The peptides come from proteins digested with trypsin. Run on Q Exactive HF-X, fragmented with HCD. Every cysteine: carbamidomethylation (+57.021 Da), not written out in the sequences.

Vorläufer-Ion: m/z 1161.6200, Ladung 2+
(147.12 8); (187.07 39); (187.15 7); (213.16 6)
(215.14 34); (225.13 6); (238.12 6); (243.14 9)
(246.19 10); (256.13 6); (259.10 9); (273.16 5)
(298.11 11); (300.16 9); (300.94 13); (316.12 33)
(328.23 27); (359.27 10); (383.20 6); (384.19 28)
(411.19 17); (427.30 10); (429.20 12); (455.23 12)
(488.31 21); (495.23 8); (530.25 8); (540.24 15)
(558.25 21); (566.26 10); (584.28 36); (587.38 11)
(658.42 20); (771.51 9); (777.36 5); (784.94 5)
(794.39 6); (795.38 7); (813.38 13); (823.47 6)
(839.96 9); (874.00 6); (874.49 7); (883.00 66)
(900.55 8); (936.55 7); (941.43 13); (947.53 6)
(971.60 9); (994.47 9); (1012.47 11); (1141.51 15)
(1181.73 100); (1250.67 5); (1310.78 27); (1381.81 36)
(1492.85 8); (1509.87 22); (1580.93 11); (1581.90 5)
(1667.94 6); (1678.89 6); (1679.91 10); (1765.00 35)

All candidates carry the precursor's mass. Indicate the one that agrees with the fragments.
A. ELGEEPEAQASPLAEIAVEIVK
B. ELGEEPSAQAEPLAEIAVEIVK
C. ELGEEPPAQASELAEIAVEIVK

B fits best. Match counts for b and y ions: 17 for A, 23 for B and 15 for C.

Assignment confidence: very strong
Identified fragments: 147.12 (y1) | 187.07 (internal GE) | 213.16 (internal IV) | 215.14 (a2) | 225.13 (b2-H2O) | 238.12 (internal PSA-H2O) | 243.14 (b2) | 246.19 (y2) | 256.13 (internal PSA) | 259.10 (internal EE) | 298.11 (internal GEE-H2O) | 300.16 (b3) | 316.12 (internal GEE) | 359.27 (y3) | 384.19 (internal PSAQ) | 411.19 (b4-H2O) | 429.20 (b4) | 455.23 (internal PSAQA) | 488.31 (y4) | 530.25 (a5) | 540.24 (b5-H2O) | 558.25 (b5) | 584.28 (internal PSAQAE) | 587.38 (y5) | 658.42 (y6) | 771.51 (y7) | 813.38 (b8) | 874.00 (y17-H2O^2) | 874.49 (y17-NH3^2) | 883.00 (y17^2) | 900.55 (y8) | 941.43 (b9) | 947.53 (y18^2) | 971.60 (y9) | 994.47 (b10-H2O) | 1012.47 (b10) | 1141.51 (b11) | 1181.73 (y11) | 1310.78 (y12) | 1381.81 (y13) | 1492.85 (y14-NH3) | 1509.87 (y14) | 1580.93 (y15) | 1667.94 (y16) | 1765.00 (y17)